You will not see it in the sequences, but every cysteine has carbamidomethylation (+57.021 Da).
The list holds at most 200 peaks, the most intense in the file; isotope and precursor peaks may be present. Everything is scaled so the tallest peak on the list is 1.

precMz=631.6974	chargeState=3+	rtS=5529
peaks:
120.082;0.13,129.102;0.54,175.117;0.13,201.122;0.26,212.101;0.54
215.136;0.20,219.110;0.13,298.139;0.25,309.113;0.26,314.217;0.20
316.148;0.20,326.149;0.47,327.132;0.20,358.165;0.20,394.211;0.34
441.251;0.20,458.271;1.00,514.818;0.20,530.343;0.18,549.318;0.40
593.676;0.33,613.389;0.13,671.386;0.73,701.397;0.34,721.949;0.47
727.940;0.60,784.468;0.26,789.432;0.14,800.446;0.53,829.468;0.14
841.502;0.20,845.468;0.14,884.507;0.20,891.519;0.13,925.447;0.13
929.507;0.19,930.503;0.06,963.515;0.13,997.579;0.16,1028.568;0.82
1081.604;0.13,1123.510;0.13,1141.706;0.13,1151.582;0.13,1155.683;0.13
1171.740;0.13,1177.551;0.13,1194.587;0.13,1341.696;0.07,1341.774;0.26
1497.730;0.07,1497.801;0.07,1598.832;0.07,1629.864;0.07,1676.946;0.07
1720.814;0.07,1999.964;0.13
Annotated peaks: 175.12 y1 | 201.12 internal IS | 212.10 b3 | 309.11 b4-NH3 | 326.15 b4 | 441.25 y4-NH3 | 458.27 y4 | 671.39 y12++ | 701.40 y6 | 727.94 y13++ | 784.47 y14++ | 800.45 y7 | 841.50 y15++ | 963.52 b10-NH3 | 1028.57 y9 | 1341.77 y12
First choice: GGPNIISLLDIVKDPVSR (probable)
Calculated mass: 1892.0731 Da | Error: -1.4 ppm | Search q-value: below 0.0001 | Precursor neutral mass: 1892.070 Da

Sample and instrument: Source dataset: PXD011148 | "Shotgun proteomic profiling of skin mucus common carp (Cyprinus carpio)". This sample is of Cyprinus carpio origin. Recorded for this sample: material: skin mucus; treatment: Ichthyophthirius multifiliis exposure by cohabitation; time: 9 days post-exposure; group: exposed 9 days. The protease here was trypsin. The instrument used was TripleTOF 5600.